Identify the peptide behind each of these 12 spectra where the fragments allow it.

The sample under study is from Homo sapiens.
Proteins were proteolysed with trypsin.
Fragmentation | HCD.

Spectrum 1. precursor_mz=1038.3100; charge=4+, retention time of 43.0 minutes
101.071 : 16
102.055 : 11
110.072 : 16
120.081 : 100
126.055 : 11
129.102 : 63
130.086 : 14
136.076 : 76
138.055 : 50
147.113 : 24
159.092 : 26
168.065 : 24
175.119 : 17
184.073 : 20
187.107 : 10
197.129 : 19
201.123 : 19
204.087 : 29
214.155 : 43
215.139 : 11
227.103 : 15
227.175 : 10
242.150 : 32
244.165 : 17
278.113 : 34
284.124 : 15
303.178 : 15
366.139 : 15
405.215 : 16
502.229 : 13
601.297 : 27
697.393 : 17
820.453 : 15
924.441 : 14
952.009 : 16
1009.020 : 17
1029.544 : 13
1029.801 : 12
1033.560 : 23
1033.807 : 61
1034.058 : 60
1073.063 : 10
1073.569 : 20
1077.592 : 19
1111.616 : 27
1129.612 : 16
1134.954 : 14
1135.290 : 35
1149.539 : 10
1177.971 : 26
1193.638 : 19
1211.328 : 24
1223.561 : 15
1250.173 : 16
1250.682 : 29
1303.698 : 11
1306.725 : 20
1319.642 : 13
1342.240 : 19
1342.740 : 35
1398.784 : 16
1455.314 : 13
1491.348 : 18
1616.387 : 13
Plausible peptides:
- QLYNVEATSYALLALLQLKDFDFVPPVVRWLNEQR via the M+1 peak, favoured
- QLYN[+0.9840]VEATSYALLALLQLKDFDFVPPVVRWLNEQR, outside chance
The 1 Da shift has two readings: isotope or deamidation.
Source protein: Complement C3 (C3, P01024)
Fragment annotation for the first candidate: 120.08 -> imm(F), 136.08 -> imm(Y), 1033.81 -> prec-NH3++++, 1034.06 -> prec-NH3++++ 13C, 214.16 -> a2, 1342.74 -> y22++ 13C, 1135.29 -> y29+++ 13C, 278.11 -> int(YN), 242.15 -> b2, 1250.68 -> y20++ 13C, 601.30 -> b5-NH3, 159.09 -> imm(W), 1177.97 -> y30+++, 1033.56 -> prec-H2O++++, 1073.57 -> y17++ 13C, 1306.73 -> y21++, 197.13 -> int(VP), 1193.64 -> y19++, 1342.24 -> y22++, 1077.59 -> y27+++, 175.12 -> y1, 1009.02 -> y16++, 697.39 -> y11++, 1129.61 -> y18++, 101.07 -> a1, 1250.17 -> y20++, 405.22 -> b3, 1398.78 -> y23++, 820.45 -> y13++, 1223.56 -> b11-NH3, 303.18 -> y2, 1134.95 -> y29+++, 502.23 -> b4-NH3, 1455.31 -> y24++, 102.06 -> imm(E), 1073.06 -> y17++, 227.18 -> int(LL)

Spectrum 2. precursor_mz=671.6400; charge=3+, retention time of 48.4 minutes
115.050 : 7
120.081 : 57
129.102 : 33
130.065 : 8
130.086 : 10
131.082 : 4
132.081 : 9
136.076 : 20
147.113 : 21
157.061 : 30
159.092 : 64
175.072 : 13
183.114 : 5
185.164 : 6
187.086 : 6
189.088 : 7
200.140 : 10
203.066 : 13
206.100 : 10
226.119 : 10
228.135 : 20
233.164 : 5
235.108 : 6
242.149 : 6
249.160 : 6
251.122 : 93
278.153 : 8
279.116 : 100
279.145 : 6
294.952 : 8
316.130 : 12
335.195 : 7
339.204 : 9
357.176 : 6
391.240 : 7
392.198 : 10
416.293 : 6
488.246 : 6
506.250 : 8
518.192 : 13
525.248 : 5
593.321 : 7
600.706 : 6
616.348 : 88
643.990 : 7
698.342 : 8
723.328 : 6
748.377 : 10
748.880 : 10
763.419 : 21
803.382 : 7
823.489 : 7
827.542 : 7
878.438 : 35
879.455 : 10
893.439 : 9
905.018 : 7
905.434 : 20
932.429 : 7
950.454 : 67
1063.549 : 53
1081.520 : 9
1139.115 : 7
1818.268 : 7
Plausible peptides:
- SDWEVKEEMDFPQLMK via the M+1 peak, probable
Source protein: Eukaryotic translation initiation factor 3 subunit D (EIF3D, O15371)
Fragment annotation: 616.35 -> y5, 159.09 -> imm(W), 120.08 -> imm(F), 878.44 -> y7, 129.10 -> y1-H2O, 763.42 -> y6, 147.11 -> y1, 905.43 -> y14++, 203.07 -> b2, 175.07 -> a2, 518.19 -> b4, 130.09 -> y1-NH3, 339.20 -> int(PQL), 698.34 -> y11++, 278.15 -> y2, 391.24 -> y3, 803.38 -> y13-H2O++

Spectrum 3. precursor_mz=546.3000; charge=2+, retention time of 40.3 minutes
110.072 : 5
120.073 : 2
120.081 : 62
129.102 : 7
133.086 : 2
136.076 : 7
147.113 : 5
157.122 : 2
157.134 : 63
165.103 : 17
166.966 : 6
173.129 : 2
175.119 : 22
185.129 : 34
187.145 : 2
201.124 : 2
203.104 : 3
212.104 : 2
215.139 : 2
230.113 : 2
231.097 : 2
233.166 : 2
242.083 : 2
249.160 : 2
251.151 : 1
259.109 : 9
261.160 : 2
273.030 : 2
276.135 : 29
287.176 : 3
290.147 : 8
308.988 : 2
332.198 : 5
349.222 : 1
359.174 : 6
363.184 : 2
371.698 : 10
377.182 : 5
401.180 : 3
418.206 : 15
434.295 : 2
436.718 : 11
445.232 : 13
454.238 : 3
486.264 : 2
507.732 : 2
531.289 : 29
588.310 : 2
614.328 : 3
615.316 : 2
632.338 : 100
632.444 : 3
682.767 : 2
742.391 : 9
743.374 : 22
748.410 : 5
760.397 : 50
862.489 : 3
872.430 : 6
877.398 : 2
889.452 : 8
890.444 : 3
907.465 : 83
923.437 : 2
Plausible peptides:
- AIFQTIQN[+0.9840]R, secure
Source protein: Importin-7 (IPO7, O95373)
Fragment annotation: 632.34 -> y5, 907.47 -> y7, 157.13 -> a2, 120.08 -> imm(F), 760.40 -> y6, 185.13 -> b2, 276.14 -> int(FQ), 531.29 -> y4, 175.12 -> y1, 743.37 -> y6-NH3, 418.21 -> y3, 445.23 -> y7-H2O++, 371.70 -> y6-H2O++, 742.39 -> y6-H2O, 290.15 -> y2, 889.45 -> y7-H2O, 359.17 -> int(FQT-H2O), 377.18 -> int(FQT), 332.20 -> b3, 890.44 -> y7-NH3, 614.33 -> y5-H2O, 401.18 -> y3-NH3, 454.24 -> y7++, 212.10 -> int(QT-H2O), 230.11 -> int(QT), 187.15 -> int(TI-CO), 615.32 -> y5-NH3, 215.14 -> int(TI), 261.16 -> int(IF), 233.17 -> int(IF-CO)

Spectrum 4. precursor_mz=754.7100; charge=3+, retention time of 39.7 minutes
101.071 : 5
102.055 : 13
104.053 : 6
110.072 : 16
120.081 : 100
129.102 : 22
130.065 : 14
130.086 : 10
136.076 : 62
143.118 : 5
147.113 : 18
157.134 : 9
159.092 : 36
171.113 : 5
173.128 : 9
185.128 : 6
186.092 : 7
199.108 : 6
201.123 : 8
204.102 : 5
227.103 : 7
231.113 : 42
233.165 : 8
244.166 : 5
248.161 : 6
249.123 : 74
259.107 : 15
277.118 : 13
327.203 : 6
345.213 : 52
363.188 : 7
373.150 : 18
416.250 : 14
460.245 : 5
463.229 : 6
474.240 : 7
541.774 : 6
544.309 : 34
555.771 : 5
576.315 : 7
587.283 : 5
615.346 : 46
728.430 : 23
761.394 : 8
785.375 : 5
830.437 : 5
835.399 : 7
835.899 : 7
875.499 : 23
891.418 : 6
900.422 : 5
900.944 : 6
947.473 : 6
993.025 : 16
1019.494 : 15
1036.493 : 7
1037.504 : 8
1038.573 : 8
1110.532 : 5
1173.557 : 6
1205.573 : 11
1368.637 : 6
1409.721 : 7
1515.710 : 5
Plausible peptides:
- EFPEVHLGQWYFIAGAAPTK via the M+1 peak, probable
Source protein: Apolipoprotein M (APOM, O95445)
Fragment annotation: 120.08 -> imm(F), 249.12 -> a2, 136.08 -> imm(Y), 345.21 -> y3, 615.35 -> y7, 159.09 -> imm(W), 544.31 -> y6, 875.50 -> y9, 728.43 -> y8, 129.10 -> y1-H2O, 147.11 -> y1, 110.07 -> imm(H), 993.03 -> y18++, 259.11 -> b2-H2O, 1019.49 -> b9-H2O, 416.25 -> y4, 277.12 -> b2, 102.06 -> a1, 1205.57 -> b10-H2O, 130.09 -> y1-NH3, 157.13 -> int(IA-CO), 1037.50 -> b9, 576.32 -> int(PEVHL), 227.10 -> int(PE), 1409.72 -> y13, 1368.64 -> b11-H2O, 199.11 -> int(PT), 185.13 -> int(IA), 248.16 -> y2, 327.20 -> y3-H2O, 463.23 -> int(PEVH), 830.44 -> y15++, 143.12 -> int(LG-CO), 1515.71 -> b12-H2O, 101.07 -> imm(Q), 171.11 -> int(LG)

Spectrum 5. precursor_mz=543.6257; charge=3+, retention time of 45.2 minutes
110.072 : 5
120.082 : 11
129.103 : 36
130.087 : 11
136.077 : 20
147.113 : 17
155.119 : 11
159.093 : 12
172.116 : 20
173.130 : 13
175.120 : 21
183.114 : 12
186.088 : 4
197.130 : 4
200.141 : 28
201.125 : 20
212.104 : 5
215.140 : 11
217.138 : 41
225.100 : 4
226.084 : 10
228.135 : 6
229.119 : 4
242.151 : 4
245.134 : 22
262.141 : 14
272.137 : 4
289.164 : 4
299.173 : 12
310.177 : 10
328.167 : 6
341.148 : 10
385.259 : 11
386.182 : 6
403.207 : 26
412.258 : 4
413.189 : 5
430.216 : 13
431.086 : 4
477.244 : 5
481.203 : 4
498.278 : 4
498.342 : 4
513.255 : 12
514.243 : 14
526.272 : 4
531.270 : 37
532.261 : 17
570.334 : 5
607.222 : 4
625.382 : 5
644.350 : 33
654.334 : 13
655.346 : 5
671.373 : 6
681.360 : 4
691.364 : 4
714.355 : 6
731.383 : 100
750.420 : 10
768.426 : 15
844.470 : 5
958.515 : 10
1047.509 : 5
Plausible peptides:
- MLANLQNISLQNNR, secure
Source protein: Leucine-rich repeat-containing protein 15 (LRRC15, Q8TF66)
Fragment annotation: 731.38 -> y6, 217.14 -> a2, 531.27 -> y4, 644.35 -> y5, 200.14 -> int(NL-CO), 403.21 -> y3, 245.13 -> b2, 175.12 -> y1, 201.13 -> int(IS), 514.24 -> y4-NH3, 430.22 -> b4, 173.13 -> int(IS-CO), 654.33 -> b6-NH3, 513.26 -> y4-H2O, 299.17 -> int(LAN), 183.11 -> int(IS-H2O), 958.52 -> y8, 228.14 -> int(NL), 386.18 -> y3-NH3, 714.36 -> y6-NH3, 413.19 -> b4-NH3, 844.47 -> y7, 526.27 -> b5-NH3, 289.16 -> y2, 412.26 -> int(LANL), 242.15 -> int(LQ), 186.09 -> int(AN), 272.14 -> y2-NH3

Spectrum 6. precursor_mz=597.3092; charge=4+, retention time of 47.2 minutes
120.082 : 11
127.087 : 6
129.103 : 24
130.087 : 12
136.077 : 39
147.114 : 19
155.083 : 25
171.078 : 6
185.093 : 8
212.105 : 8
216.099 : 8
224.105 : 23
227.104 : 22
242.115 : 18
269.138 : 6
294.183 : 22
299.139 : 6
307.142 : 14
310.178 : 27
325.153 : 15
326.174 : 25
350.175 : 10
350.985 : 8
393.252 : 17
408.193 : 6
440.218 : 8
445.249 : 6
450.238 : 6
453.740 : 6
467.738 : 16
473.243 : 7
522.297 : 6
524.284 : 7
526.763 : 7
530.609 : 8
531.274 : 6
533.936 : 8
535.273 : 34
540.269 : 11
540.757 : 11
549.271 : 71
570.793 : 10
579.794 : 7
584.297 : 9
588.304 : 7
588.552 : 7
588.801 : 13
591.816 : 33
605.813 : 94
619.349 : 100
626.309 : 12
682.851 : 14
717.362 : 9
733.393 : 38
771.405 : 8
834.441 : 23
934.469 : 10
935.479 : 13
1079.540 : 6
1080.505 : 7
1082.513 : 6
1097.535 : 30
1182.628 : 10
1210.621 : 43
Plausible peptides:
- KEERVEYYIPGSTTNPEVFK, secure
Source protein: CUB domain-containing protein 1 (CDCP1, Q9H5V8)
Fragment annotation: 619.35 -> y5, 605.81 -> b9++, 549.27 -> b8++, 1210.62 -> b9, 136.08 -> imm(Y), 733.39 -> y6, 1097.54 -> b8, 310.18 -> y5++, 326.17 -> int(PEV), 155.08 -> int(PG), 129.10 -> y1-H2O, 224.11 -> int(PGS-H2O), 834.44 -> y7, 294.18 -> y2, 227.10 -> int(PE), 147.11 -> y1, 242.12 -> int(PGS), 393.25 -> y3, 467.74 -> b7++, 682.85 -> b11++, 588.80 -> y11++, 130.09 -> y1-NH3, 540.76 -> b8-NH3++, 120.08 -> imm(F), 934.47 -> b7, 1182.63 -> a9, 717.36 -> b12-H2O++, 216.10 -> int(TN), 440.22 -> int(YYI), 771.41 -> b6, 212.11 -> int(NP), 185.09 -> b3-H2O++, 1080.51 -> b8-NH3, 473.24 -> int(PEVF), 579.79 -> y11-H2O++, 531.27 -> y10-H2O++, 1079.54 -> y10, 522.30 -> y4, 127.09 -> int(PG-CO)

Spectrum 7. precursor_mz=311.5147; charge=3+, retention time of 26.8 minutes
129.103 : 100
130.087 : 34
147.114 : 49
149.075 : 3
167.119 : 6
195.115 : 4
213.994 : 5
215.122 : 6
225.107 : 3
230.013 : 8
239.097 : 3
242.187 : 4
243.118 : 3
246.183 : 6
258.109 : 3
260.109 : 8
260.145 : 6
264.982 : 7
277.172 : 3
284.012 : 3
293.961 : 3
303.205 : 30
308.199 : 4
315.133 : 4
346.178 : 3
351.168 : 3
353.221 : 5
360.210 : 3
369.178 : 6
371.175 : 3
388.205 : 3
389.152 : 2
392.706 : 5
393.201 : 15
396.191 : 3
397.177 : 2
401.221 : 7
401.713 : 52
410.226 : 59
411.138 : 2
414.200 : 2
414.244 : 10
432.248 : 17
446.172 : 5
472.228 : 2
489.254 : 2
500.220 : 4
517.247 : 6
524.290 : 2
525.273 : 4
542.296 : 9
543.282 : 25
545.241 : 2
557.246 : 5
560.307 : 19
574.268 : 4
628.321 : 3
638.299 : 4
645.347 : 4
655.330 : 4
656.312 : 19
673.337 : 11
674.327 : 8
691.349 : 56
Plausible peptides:
- IKMQEGVK, secure
Source protein: CUB domain-containing protein 1 (CDCP1, Q9H5V8)
Fragment annotation: 129.10 -> y1-H2O, 410.23 -> y7++, 691.35 -> y6, 401.71 -> y7-NH3++, 147.11 -> y1, 130.09 -> y1-NH3, 303.21 -> y3, 543.28 -> y5-NH3, 560.31 -> y5, 432.25 -> y4, 673.34 -> y6-H2O, 542.30 -> y5-H2O, 674.33 -> y6-NH3, 260.11 -> int(MQ), 401.22 -> y7-H2O++, 517.25 -> int(KMQE), 260.15 -> int(KM), 246.18 -> y2, 446.17 -> int(MQEG), 242.19 -> b2, 315.13 -> int(QEG), 258.11 -> int(QE), 346.18 -> y6++, 388.21 -> int(KMQ), 389.15 -> int(MQE), 414.20 -> int(QEGV)

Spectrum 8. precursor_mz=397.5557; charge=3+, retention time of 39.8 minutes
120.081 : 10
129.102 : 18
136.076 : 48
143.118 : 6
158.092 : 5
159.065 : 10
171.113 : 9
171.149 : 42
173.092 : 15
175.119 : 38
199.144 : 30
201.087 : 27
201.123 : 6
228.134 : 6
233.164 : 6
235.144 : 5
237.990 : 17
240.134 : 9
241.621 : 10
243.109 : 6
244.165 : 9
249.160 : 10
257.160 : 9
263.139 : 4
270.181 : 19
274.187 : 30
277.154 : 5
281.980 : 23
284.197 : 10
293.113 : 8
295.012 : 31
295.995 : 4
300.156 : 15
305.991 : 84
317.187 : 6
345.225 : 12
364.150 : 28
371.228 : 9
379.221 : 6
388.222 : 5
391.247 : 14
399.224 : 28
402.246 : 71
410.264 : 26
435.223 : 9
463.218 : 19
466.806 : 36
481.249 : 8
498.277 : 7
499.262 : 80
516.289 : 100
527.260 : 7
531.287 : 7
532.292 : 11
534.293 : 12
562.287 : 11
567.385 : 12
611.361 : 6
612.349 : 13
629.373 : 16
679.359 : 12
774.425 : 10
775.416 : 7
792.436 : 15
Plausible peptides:
- VVAEYLNGAVR, secure
Source protein: Large ribosomal subunit protein mL43 (MRPL43, Q8N983)
Fragment annotation: 516.29 -> y5, 499.26 -> y5-NH3, 402.25 -> y4, 136.08 -> imm(Y), 171.15 -> a2, 175.12 -> y1, 274.19 -> y2, 199.14 -> b2, 399.22 -> b4, 364.15 -> int(AEY), 201.09 -> int(AE), 270.18 -> b3, 463.22 -> int(VAEY), 629.37 -> y6, 300.16 -> int(VAE), 792.44 -> y7, 173.09 -> int(AE-CO), 612.35 -> y6-NH3, 534.29 -> a5, 345.23 -> y3, 562.29 -> b5, 249.16 -> int(YL-CO), 257.16 -> y2-NH3, 371.23 -> a4, 171.11 -> int(VA), 293.11 -> int(EY), 775.42 -> y7-NH3, 143.12 -> int(VA-CO), 228.13 -> int(LN), 243.11 -> int(NGA), 158.09 -> y1-NH3, 277.15 -> int(YL)

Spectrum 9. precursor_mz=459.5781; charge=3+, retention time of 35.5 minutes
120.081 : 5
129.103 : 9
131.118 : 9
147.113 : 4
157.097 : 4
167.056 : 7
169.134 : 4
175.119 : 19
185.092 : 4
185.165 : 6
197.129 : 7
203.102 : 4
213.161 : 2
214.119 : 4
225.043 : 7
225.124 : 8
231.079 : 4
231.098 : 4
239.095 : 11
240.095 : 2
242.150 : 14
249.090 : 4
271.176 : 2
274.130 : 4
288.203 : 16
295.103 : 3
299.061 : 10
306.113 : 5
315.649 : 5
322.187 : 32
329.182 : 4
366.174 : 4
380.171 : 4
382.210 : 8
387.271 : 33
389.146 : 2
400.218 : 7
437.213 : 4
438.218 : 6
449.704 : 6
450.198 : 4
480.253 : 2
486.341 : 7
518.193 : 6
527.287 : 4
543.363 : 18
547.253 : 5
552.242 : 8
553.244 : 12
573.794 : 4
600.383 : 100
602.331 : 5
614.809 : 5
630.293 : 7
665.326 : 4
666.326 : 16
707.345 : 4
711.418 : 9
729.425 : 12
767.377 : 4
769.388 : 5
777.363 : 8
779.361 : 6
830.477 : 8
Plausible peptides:
- LQSAM[+15.9949]TEGGVVLR, secure
Source protein: Large ribosomal subunit protein uL18m (MRPL18, Q9H0U6)
Fragment annotation: 600.38 -> y6, 387.27 -> y3, 175.12 -> y1, 543.36 -> y5, 288.20 -> y2, 242.15 -> b2, 729.43 -> y7, 129.10 -> int(GV-CO), 711.42 -> y7-H2O, 225.12 -> b2-NH3, 830.48 -> y8, 382.21 -> b4-H2O, 486.34 -> y4, 630.29 -> b6-H2O, 400.22 -> b4, 185.17 -> int(VL-CO), 547.25 -> b5, 306.11 -> int(SAM[+15.9949]), 157.10 -> int(GV), 214.12 -> int(GGV), 249.09 -> int(M[+15.9949]T), 231.10 -> int(TE), 231.08 -> int(M[+15.9949]T-H2O), 329.18 -> b3, 203.10 -> int(TE-CO), 271.18 -> y2-NH3, 213.16 -> int(VL), 480.25 -> y9-H2O++

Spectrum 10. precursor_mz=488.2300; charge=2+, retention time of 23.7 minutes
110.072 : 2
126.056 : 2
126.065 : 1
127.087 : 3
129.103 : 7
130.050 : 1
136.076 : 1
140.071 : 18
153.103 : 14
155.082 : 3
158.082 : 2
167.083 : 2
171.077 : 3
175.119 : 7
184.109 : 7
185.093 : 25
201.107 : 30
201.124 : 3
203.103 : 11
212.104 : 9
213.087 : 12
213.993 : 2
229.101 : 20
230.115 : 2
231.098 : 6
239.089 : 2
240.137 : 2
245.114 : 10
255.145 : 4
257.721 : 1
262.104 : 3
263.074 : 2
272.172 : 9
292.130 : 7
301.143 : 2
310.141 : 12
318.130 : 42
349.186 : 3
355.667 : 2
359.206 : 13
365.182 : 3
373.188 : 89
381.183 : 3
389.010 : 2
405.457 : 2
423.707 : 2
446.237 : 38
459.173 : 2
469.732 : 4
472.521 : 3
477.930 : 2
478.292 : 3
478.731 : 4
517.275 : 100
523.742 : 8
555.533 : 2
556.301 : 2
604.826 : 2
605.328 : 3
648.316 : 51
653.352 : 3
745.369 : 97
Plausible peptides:
- Q[+0.9840]TPMASSPR, probable
Source protein: Heterochromatin protein 1-binding protein 3 (HP1BP3, Q5SSJ5)
Fragment annotation: 517.28 -> y5, 745.37 -> y7, 373.19 -> y7++, 648.32 -> y6, 446.24 -> y4, 201.11 -> int(PM-CO), 185.09 -> int(SP), 229.10 -> int(PM), 359.21 -> y3, 310.14 -> b3-H2O, 213.09 -> b2-H2O, 203.10 -> a2, 272.17 -> y2, 175.12 -> y1, 231.10 -> b2, 255.15 -> y2-NH3, 423.71 -> y8++, 167.08 -> int(SP-H2O)

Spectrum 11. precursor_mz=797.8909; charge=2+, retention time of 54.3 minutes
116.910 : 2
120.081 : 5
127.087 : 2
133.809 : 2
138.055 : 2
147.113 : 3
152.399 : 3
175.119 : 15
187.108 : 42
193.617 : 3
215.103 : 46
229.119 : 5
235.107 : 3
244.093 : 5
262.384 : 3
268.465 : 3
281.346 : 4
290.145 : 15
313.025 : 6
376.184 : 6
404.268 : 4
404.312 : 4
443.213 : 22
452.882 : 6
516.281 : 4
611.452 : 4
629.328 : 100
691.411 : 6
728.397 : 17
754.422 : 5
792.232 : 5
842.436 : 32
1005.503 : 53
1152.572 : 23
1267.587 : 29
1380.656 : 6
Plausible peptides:
- DVLDFYNVPIQ[+0.9840]DR, secure
Source protein: Large ribosomal subunit protein mL50 (MRPL50, Q8N5N7)
Fragment annotation: 629.33 -> y5, 1005.50 -> y8, 215.10 -> b2, 187.11 -> a2, 842.44 -> y7, 1267.59 -> y10, 1152.57 -> y9, 443.21 -> b4, 728.40 -> y6, 175.12 -> y1, 290.15 -> y2, 376.18 -> int(LDF), 120.08 -> imm(F), 229.12 -> int(LD)

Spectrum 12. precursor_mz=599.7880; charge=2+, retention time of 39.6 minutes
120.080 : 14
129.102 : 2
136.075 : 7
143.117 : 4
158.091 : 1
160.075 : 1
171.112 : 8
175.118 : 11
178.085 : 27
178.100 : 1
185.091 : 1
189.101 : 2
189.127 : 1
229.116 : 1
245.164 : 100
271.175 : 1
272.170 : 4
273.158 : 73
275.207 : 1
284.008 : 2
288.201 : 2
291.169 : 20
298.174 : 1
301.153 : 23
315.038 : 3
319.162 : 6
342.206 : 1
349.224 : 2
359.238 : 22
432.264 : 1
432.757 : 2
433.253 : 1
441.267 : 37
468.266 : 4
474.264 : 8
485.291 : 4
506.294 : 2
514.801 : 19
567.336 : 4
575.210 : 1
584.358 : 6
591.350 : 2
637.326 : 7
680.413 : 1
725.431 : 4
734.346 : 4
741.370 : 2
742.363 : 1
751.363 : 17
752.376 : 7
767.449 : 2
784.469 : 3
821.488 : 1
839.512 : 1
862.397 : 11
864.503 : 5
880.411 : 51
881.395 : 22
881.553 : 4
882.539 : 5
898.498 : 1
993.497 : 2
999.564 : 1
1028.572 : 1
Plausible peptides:
- [+42.0106]-YLENYDAIR, secure
Source protein: Ubiquitin carboxyl-terminal hydrolase isozyme L3 (UCHL3, P15374)
Fragment annotation: 880.41 -> y7, 178.09 -> a1, 301.15 -> b2-H2O, 359.24 -> y3, 291.17 -> a2, 751.36 -> y6, 862.40 -> y7-H2O, 175.12 -> y1, 474.26 -> y4, 136.08 -> imm(Y), 637.33 -> y5, 319.16 -> b2, 734.35 -> y6-NH3, 288.20 -> y2, 993.50 -> y8, 271.18 -> y2-NH3, 158.09 -> y1-NH3